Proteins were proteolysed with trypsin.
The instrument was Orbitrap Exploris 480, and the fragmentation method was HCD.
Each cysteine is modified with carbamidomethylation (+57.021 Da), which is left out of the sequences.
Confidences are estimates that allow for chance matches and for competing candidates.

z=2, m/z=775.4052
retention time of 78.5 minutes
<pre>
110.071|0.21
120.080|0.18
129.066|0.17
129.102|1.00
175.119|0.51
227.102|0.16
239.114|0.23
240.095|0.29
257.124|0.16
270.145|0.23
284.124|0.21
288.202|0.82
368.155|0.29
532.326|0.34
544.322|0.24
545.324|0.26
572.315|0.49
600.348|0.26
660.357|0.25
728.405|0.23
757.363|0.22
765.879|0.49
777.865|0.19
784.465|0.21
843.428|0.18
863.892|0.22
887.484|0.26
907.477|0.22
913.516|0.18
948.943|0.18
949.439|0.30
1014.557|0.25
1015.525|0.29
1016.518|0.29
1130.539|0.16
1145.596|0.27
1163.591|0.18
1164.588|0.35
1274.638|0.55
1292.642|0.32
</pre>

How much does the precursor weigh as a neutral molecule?
1548.796 Da [(m/z − 1.00728) × 2].

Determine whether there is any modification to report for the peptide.
None to report.

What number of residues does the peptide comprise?
A total of 14 residues.

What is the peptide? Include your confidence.
FKEMTEALGPGTIR, probability 95%

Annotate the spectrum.
120.080 -> F immonium, 175.119 -> y1, 288.202 -> y2, 600.348 -> y6, 784.465 -> y8, 913.516 -> y9, 1014.557 -> y10, 1145.596 -> y11, 1274.638 -> y12

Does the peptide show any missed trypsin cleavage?
Total missed: 1 (after K2).

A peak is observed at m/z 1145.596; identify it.
The ion y11 gives the peak at m/z 1145.596; it corresponds to the last 11 residues (MTEALGPGTIR), charge 1+.